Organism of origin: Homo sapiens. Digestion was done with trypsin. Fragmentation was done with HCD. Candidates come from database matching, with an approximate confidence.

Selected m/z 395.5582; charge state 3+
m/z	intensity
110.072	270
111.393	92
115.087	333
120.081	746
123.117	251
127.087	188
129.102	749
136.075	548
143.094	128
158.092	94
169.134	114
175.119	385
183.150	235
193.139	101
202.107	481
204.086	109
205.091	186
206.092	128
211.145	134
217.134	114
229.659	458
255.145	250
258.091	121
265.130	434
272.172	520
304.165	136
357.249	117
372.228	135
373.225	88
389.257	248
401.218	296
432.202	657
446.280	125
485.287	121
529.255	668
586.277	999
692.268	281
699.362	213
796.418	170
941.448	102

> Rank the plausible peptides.
LKFPLGPC(cam)PR
Probability: 98%

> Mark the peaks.
586.277 is y5, 120.081 is imm F, 529.255 is y4, 432.202 is y3, 272.172 is y2, 265.130 is y4(2+), 175.119 is y1, 255.145 is y2-17, 389.257 is b3, 183.150 is int(PL-28), 699.362 is y6, 796.418 is y7, 372.228 is b3-17, 211.145 is int(PL), 258.091 is int(PC(cam)), 158.092 is y1-17, 373.225 is int(KFP)

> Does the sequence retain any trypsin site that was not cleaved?
1 in total, after K2.